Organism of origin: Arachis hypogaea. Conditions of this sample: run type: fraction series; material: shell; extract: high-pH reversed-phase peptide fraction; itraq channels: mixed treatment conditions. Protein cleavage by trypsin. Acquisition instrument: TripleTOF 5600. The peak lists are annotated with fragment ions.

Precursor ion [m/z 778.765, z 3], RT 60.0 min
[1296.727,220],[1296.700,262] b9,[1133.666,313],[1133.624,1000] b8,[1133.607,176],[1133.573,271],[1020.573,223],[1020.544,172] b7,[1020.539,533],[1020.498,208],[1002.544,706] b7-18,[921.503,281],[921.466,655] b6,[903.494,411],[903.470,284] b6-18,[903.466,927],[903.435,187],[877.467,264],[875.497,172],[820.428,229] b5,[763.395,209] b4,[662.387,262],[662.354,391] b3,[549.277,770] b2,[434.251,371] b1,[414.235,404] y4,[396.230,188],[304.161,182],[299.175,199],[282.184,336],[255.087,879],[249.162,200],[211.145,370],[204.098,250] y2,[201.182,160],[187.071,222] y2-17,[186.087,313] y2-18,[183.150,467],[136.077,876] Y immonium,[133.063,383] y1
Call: (itraq8)-EDLTGTVLYIGQVLNPLAN (near certain)
Monoisotopic mass: 2333.2785 Da
Explained intensity: 50%
Bond coverage: 12 of 18
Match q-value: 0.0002
Neutral mass: 2333.273 Da
Residues whose order the peaks leave open: I10-N15, P16-L17